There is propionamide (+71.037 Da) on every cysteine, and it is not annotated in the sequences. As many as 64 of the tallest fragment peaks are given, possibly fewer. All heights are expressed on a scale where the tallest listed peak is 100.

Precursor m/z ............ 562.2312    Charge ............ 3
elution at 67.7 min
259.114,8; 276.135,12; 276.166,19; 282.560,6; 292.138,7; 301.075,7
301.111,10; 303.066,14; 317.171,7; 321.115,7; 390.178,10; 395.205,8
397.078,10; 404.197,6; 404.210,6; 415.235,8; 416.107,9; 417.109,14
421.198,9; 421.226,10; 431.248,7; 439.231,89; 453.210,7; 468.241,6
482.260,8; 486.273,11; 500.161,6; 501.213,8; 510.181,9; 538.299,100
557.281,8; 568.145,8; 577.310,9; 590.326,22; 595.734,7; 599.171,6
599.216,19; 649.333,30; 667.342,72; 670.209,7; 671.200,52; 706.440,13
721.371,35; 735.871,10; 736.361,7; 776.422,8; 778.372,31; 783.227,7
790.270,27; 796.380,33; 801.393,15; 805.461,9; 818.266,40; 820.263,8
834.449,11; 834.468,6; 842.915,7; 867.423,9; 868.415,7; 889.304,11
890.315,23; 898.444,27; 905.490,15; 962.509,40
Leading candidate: FQNIDFAEEVYTR and an iron(III) ion in place of three protons (+52.911 Da), position not fixed by the fragments
Conf.: 0.90
From protein: Guanine deaminase (GDA, Q9Y2T3)
Position in protein: 114-126
Observed mass: 1683.672 Da
Fragment ions:
| m/z | ion |
|---|---|
| 276.14 | b2 |
| 276.17 | y2 |
| 390.18 | b3 |
| 421.23 | y3-H2O |
| 439.23 | y3 |
| 538.30 | y4 |
| 649.33 | y5-H2O |
| 667.34 | y5 |
| 671.20 | b5 |
| 778.37 | y6-H2O |
| 790.27 | a6 |
| 796.38 | y6 |
| 818.27 | b6 |
| 867.42 | y7 |
| 889.30 | b7 |

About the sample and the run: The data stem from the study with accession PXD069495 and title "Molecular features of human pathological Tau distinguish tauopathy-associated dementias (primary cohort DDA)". The sample material stems from Homo sapiens. Conditions of this sample: material: cerebral cortex; clinical group: chronic traumatic encephalopathy; extract: sarkosyl-insoluble fraction. Peptides were generated by digestion with trypsin. Tandem mass spectra were obtained on timsTOF Pro.